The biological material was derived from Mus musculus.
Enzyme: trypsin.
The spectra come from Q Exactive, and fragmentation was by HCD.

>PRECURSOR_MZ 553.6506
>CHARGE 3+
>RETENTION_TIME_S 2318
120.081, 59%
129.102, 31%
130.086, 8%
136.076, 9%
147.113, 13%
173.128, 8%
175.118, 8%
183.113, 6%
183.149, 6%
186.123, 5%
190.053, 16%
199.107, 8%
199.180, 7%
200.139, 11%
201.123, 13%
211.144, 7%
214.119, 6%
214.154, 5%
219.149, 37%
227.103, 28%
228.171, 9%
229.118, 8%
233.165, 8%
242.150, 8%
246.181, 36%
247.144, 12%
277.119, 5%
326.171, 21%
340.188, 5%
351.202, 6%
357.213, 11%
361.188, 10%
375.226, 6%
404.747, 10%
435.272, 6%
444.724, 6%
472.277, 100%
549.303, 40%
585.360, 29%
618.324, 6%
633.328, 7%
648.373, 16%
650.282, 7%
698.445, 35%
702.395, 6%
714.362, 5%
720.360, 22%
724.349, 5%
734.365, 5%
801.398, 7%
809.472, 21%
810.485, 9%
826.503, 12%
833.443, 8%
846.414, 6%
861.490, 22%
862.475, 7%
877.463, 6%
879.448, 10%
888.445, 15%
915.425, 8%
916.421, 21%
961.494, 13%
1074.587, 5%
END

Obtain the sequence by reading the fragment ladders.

The neutral mass calculated from the precursor m/z 553.6506 and charge 3+ is 1657.930 Da.

y series, C-terminal residue first, counted from water plus a proton (19.018):
y1 147.113: +128.095 = K
y2 246.181: +99.068 = V
y3 375.226: +129.045 = E
y4 472.277: +97.051 = P
y5 585.360: +113.083 = L/I
y6 698.445: +113.085 = L/I
y7 826.503: +128.058 = Q
Going from the last y ion to the whole peptide (MH+): 832.43 = an unread stretch

b ladder, read from the N-terminal end, beginning with a proton (1.007):
b2 228.171: +227.164 = a gap consistent with K + V
b3 357.213: +129.042 = E
b5 633.328: +276.115 = a gap consistent with E + F
b6 720.360: +87.032 = S
b7 833.443: +113.083 = L/I
b8 961.494: +128.051 = Q
b9 1074.587: +113.093 = L/I

Combined: [227.164 Da]E[276.115 Da]SLQLLPEVK. These steps give only the mass of each gap. Each L may be isoleucine.

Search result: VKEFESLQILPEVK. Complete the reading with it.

- VK: calculated 227.163, observed 227.164
- FE: calculated 276.111, observed 276.115
Whole peptide: calculated 1657.929 Da, measured 1657.930.

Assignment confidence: high, 99%
Annotation: immonium F 120.081, y1-H2O 129.102, y1-NH3 130.086, y1 147.113, internal SL-CO 173.128, internal SL-H2O 183.113, internal PE-CO 199.107, internal SL 201.123, b2-NH3 211.144, internal LQ-CO 214.154, internal PE 227.103, b2 228.171, internal EV 229.118, internal LQ 242.150, y2 246.181, internal EF 277.119, internal PEV 326.171, b3-NH3 340.188, b3 357.213, y3 375.226, y7-H2O^2+ 404.747, y4 472.277, y5 585.360, b5 633.328, y6 698.445, b6 720.360, y7-NH3 809.472, y7 826.503, b7 833.443, b8 961.494, b9 1074.587